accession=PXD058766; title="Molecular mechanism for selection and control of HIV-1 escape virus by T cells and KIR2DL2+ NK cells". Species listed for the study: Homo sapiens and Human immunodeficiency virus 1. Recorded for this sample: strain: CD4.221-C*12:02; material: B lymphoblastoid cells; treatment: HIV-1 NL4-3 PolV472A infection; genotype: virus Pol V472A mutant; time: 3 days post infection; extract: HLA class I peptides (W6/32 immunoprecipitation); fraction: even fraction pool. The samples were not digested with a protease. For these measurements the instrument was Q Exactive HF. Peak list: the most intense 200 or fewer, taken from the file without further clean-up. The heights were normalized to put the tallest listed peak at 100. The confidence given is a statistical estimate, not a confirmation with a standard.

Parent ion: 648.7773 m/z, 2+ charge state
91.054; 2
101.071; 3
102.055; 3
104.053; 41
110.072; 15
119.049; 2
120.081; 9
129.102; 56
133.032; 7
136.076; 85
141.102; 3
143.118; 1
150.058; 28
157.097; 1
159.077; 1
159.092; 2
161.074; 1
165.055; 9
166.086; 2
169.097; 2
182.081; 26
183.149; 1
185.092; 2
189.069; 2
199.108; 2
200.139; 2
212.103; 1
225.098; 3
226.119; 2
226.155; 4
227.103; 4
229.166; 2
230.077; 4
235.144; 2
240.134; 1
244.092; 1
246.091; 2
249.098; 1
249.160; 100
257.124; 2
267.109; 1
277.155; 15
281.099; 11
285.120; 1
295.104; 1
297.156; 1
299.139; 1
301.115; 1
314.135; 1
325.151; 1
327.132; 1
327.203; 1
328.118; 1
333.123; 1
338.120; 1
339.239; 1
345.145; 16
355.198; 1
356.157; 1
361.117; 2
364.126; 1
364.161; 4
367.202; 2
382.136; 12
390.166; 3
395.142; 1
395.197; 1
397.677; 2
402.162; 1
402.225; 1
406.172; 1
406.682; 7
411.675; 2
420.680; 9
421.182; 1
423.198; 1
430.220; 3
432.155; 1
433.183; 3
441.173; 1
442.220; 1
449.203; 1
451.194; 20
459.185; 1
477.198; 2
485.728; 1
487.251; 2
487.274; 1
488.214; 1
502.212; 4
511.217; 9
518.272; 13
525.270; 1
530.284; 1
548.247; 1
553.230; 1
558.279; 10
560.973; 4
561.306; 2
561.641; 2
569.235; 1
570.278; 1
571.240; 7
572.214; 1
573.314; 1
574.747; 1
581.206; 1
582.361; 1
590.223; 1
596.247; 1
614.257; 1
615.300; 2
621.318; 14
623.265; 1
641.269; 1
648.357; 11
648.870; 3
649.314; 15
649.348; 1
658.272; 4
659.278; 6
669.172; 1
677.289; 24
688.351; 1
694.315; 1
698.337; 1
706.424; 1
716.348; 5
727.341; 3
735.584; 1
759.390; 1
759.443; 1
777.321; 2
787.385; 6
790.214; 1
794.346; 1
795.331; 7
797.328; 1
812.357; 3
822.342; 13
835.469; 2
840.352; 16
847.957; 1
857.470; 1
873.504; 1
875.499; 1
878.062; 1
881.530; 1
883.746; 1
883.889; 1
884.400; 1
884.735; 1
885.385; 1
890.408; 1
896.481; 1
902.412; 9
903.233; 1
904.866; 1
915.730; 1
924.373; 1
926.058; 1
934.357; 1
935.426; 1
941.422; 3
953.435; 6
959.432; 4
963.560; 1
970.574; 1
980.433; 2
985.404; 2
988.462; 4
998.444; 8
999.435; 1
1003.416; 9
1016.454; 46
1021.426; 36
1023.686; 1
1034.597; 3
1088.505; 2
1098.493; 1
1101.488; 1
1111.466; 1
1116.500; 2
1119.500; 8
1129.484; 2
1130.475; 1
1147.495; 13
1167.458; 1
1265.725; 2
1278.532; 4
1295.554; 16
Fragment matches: 150.058: y1 +M, 281.099: y2 +M, 338.120: y3 +G, 395.142: y4 +G, 581.206: y6 +AD, 430.220: b3 +RSW, 558.279: b4 +Q, 615.300: b5 +G, 716.348: b6 +T, 787.385: b7 +A, 902.412: b8 +D, 959.432: b9 +G, 1016.454: b10 +G, 1147.495: b11 +M, 698.337: b6-H2O, 884.400: b8-H2O, 885.385: b8-NH3, 941.422: b9-H2O, 998.444: b10-H2O, 1129.484: b11-H2O, 402.225: a3, 530.284: a4, 688.351: a6, 759.390: a7, 988.462: a10, 1119.500: a11, 230.077: internal DGG, 244.092: internal ADG, 246.091: internal GGM, 301.115: internal ADGG, 361.117: internal DGGM, 101.071: immonium Q, 104.053: immonium M, 159.092: immonium W
Putative IDs:
* RSWQGTADGGMM, near certain, 99%
Elemental formula: C52H81N17O18S2; Calculated monoisotopic mass: 1295.5387 Da; Error: +1.0 ppm; Intensity explained: 23%; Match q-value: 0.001; From protein: Scaffold attachment factor B1 (SAFB, Q15424); Location: 831-842; Protein's organism: Homo sapiens; Observed mass: 1295.540 Da; Stretches of unproven order: R1-W3